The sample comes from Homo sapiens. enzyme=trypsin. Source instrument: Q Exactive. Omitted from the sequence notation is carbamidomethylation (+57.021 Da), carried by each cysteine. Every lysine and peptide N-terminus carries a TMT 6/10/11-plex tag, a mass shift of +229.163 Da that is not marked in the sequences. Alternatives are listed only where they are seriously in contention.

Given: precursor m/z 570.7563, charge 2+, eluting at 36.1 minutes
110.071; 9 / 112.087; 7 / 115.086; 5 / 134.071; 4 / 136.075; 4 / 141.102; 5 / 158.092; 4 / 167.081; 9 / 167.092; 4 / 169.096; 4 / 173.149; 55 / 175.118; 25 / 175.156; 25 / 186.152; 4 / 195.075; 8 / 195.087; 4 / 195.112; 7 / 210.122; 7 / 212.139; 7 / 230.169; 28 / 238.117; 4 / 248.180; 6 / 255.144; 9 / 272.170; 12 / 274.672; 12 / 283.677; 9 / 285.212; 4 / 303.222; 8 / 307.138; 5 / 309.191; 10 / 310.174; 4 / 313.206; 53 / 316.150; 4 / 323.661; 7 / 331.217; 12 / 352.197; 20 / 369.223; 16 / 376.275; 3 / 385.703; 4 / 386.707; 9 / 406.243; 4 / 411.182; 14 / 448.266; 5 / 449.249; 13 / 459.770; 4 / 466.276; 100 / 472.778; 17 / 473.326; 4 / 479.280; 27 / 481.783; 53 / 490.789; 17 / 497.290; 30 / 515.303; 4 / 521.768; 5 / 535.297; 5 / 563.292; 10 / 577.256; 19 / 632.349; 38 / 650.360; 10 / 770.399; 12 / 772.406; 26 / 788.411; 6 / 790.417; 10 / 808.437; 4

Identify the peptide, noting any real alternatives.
{"T[Phospho]PS[Phospho]PPPR": 0.99}

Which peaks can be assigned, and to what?
112.09 immonium R-NH3, 158.09 y1-NH3, 175.12 y1, 230.17 cleaved tag, 255.14 y2-NH3, 272.17 y2, 352.20 y3-NH3, 369.22 y3, 411.18 b1, 448.27 y4-H2O, 449.25 y4-NH3, 466.28 y4, 521.77 parent-H3PO4^2, 535.30 y5-H3PO4, 577.26 b3-H3PO4, 632.35 y6-H3PO4